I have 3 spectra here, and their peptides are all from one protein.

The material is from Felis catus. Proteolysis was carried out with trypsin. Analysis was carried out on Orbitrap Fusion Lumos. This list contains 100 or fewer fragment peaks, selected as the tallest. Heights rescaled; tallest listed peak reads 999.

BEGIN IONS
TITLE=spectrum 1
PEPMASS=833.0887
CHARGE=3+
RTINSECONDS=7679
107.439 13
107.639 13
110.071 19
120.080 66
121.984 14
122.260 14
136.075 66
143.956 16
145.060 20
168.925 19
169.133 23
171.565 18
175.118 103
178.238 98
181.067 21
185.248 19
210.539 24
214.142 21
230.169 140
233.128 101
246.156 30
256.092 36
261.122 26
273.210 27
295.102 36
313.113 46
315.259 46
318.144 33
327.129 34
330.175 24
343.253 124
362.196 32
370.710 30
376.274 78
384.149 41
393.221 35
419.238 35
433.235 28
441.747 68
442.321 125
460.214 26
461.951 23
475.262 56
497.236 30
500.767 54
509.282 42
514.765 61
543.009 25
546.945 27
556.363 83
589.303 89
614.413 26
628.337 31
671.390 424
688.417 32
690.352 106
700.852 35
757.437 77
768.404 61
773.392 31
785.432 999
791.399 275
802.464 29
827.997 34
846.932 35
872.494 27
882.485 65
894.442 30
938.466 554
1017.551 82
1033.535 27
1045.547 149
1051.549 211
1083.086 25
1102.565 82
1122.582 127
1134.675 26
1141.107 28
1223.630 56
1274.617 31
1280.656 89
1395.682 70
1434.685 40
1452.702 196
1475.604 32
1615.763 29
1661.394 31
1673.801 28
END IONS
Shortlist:
1) (tmt)-IVNDNPYGN(deam)GTAIFTTNGATAR | 99%
Annotated peaks: [(120.080, "immonium F"), (136.075, "immonium Y"), (175.118, "y1+"), (230.169, "intact tag"), (233.128, "internal-PY-CO"), (246.156, "y2+"), (261.122, "internal-PY"), (315.259, "a1+"), (318.144, "internal-PYG"), (327.129, "internal-DNP"), (330.175, "y3-NH3+"), (343.253, "b1+"), (442.321, "b2+"), (475.262, "y5+"), (556.363, "b3+"), (589.303, "y6+"), (671.390, "b4+"), (690.352, "y7+"), (757.437, "a5+"), (768.404, "b5-NH3+"), (773.392, "y8-H2O+"), (785.432, "b5+"), (791.399, "y8+"), (882.485, "b6+"), (938.466, "y9+"), (1017.551, "a7+"), (1033.535, "y10-H2O+"), (1045.547, "b7+"), (1051.549, "y10+"), (1102.565, "b8+"), (1122.582, "y11+"), (1223.630, "y12+"), (1274.617, "b10+"), (1280.656, "y13+"), (1395.682, "y14+"), (1434.685, "y15-H2O+"), (1452.702, "y15+"), (1615.763, "y16+")]

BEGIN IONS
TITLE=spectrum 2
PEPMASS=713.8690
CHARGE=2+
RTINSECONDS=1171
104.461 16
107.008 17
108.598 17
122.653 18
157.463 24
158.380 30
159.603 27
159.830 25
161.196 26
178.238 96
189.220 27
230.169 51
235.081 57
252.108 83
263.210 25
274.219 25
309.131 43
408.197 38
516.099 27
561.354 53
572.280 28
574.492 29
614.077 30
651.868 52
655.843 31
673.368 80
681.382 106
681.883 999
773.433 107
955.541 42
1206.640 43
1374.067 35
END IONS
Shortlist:
1) NHGVVM(ox)PDANK(tmt) | 99%
Annotated peaks: [(230.169, "intact tag"), (235.081, "b2-NH3+"), (252.108, "b2+"), (309.131, "b3+"), (408.197, "b4+"), (561.354, "y3+"), (773.433, "y5+"), (955.541, "y7-CH4SO+")]

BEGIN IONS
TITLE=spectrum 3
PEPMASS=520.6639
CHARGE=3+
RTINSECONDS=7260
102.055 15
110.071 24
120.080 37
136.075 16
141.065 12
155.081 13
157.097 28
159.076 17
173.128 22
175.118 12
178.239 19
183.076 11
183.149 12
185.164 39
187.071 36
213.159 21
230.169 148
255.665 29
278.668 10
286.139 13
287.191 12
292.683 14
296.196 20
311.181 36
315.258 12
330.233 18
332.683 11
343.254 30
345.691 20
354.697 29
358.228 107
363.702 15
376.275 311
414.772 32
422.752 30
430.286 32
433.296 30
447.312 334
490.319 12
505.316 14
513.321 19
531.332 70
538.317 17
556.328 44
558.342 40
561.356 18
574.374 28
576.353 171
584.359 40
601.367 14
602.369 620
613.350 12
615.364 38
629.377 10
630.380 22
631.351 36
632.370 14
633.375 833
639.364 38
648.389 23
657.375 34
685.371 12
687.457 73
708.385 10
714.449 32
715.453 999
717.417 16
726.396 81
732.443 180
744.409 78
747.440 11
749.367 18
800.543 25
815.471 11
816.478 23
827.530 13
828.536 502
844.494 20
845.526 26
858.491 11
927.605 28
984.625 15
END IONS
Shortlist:
1) (tmt)-LSTAILVGEAK(tmt) | 99%
Annotated peaks: [(102.055, "immonium E"), (157.097, "internal-VG"), (159.076, "internal-GE-CO"), (185.164, "internal-LV-CO"), (187.071, "internal-GE"), (213.159, "internal-LV"), (230.169, "intact tag"), (286.139, "internal-VGE"), (315.258, "a1+"), (343.254, "b1+"), (376.275, "y1+"), (430.286, "b2+"), (447.312, "y2+"), (513.321, "b3-H2O+"), (531.332, "b3+"), (558.342, "y3-H2O+"), (574.374, "a4+"), (576.353, "y3+"), (584.359, "b4-H2O+"), (602.369, "b4+"), (615.364, "y4-H2O+"), (633.375, "y4+"), (687.457, "a5+"), (715.453, "b5+"), (732.443, "y5+"), (800.543, "a6+"), (828.536, "b6+"), (845.526, "y6+"), (927.605, "b7+"), (984.625, "b8+")]

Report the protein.
methylmalonate-semialdehyde dehydrogenase (CoA acylating) (ALDH6A1, A0ABI8AAA9).

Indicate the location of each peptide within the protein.
NHGVVMPDANK (323-333), LSTAILVGEAK (355-365), IVNDNPYGNGTAIFTTNGATAR (472-493).

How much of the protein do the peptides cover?
Of the 570 residues in the protein, the peptides cover 44, or 8%.